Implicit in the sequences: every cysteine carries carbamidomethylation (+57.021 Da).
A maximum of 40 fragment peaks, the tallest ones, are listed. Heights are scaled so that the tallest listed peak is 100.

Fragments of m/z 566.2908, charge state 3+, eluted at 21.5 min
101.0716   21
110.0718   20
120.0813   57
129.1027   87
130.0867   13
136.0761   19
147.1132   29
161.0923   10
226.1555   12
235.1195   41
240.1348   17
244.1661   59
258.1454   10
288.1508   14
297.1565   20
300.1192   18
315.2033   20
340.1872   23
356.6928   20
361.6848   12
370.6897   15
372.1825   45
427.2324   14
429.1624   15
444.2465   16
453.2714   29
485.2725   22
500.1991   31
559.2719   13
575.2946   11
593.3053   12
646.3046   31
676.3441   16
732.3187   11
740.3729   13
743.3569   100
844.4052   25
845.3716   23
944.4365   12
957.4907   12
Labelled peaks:
immonium H 110.0718
immonium F 120.0813
y1-H2O 129.1027
y1-NH3 130.0867
y1 147.1132
y2-H2O 226.1555
PH internal 235.1195
b2-H2O 240.1348
y2 244.1661
b2 258.1454
b5-H2O^2 288.1508
b5^2 297.1565
PSD internal 300.1192
y3 315.2033
b6-H2O^2 361.6848
b6^2 370.6897
y7^2 372.1825
b7^2 427.2324
PSDE internal 429.1624
y4 444.2465
PSDEA internal 500.1991
y5 559.2719
b5-H2O 575.2946
b5 593.3053
y6 646.3046
b6 740.3729
y7 743.3569
y8 844.4052
y9 957.4907
Candidates, best first:
1) KEPHTFLTPSDEAPK [99%]
Formula: C76H117N19O25; Monoisotopic mass: 1695.8468 Da; Precursor error: +2.2 ppm; Share of listed intensity explained: 79%; Residues whose order the peaks leave open: K1-E2, P3-T5

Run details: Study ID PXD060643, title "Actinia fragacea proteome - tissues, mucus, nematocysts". The sample was prepared from Actinia fragacea. Sample details: extract: SDT buffer protein extract, trypsin digest. The digesting enzyme was trypsin. The spectra come from Q Exactive HF, and fragmentation was by HCD.